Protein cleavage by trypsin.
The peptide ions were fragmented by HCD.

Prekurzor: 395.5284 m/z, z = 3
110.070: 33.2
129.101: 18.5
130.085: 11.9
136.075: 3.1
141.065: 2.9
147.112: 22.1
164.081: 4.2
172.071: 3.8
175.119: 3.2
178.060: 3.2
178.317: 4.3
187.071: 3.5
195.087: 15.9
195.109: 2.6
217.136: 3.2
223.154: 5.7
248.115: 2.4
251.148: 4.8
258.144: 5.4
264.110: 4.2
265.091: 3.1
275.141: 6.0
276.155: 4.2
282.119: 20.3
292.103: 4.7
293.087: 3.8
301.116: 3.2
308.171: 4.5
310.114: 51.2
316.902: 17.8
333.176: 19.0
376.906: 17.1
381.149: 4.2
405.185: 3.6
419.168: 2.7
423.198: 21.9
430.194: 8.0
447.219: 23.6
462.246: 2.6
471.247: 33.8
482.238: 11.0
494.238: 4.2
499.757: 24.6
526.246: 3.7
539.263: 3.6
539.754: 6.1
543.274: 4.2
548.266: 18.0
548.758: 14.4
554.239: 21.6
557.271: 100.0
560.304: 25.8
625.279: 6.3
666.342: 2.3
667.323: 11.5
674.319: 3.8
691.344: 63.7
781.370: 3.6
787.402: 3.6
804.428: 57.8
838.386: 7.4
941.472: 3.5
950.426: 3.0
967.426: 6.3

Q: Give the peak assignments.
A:
ion	m/z
y_1 +K	147.112
y_2 +E	276.155
y_3 +G	333.176
y_4 +N	447.219
y_5 +L	560.304
y_6 +M	691.344
y_7 +L	804.428
y_8(2+) +H	471.247
y_9(2+) +G	499.757
y_10(2+) +N[+0.9840]	557.271
b_2 +AN[+0.9840]	187.071
b_4 +GH	381.149
b_5 +L	494.238
b_6 +M	625.279
y_1-18	129.101
y_1-17	130.085
y_2-18	258.144
y_4-17	430.194
y_5-17	543.274
y_6-17	674.319
y_7-17	787.402
y_8-18(2+)	462.246
y_10-18(2+)	548.266
y_10-17(2+)	548.758
internal-NG	172.071
internal-GH	195.087
internal-HL-28	223.154
internal-HL	251.148
internal-NGE	301.116
internal-GHL	308.171
internal-N[+0.9840]GH	310.114
internal-N[+0.9840]GHL	423.198
immonium H	110.070

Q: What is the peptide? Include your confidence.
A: AN[+0.9840]GHLMLNGEK
Certainty: 99%

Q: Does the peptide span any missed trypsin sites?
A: None present.

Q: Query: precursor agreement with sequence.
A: Calculated m/z: 395.5291; error: -1.8 ppm.

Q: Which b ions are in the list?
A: b2, b4, b5 and b6.